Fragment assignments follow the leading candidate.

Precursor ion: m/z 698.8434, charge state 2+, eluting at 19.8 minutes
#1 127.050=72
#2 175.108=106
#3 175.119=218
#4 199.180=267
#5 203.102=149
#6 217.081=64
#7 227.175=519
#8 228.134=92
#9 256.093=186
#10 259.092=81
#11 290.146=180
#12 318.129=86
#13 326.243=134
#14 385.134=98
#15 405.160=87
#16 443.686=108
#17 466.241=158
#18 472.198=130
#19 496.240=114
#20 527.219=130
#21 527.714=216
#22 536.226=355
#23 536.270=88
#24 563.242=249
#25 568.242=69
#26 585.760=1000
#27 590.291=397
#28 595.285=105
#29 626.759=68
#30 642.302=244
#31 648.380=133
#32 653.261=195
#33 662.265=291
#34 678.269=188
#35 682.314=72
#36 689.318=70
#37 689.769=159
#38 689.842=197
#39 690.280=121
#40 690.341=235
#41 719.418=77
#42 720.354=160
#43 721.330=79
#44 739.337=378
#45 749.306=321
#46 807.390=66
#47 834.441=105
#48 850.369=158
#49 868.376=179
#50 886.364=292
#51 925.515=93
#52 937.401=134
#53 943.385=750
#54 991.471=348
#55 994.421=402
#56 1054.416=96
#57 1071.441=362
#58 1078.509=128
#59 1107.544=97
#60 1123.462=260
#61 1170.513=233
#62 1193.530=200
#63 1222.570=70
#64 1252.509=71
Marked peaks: y1 (175.119) | a2 (199.180) | b2 (227.175) | internal VQ (228.134) | y2 (290.146) | b3 (326.243) | y8++ (443.686) | y9++ (472.198) | y10-H2O++ (527.219) | y10-NH3++ (527.714) | y10++ (536.226) | y5 (563.242) | y11++ (585.760) | y12++ (642.302) | b6 (648.380) | y6 (678.269) | p-H2O++ (689.842) | p-H2O++ isotope (690.341) | b7 (719.418) | y7 (749.306) | b8 (834.441) | y8 (886.364) | y9 (943.385) | y10-NH3 (1054.416) | y10 (1071.441) | b11 (1107.544) | y11 (1170.513) | b12 (1222.570)
Possible peptides: {"LLVQGHADSGEDR": "99%"}
Mods: none; Monoisotopic mass: 1395.6743 Da; Error: -1.4 ppm; Backbone bonds with an ion: 10 of 12; Neutral mass: 1395.672 Da

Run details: The sample: run type: standard. Which fragmentation method? HCD. Origin: chemical peptide synthesis.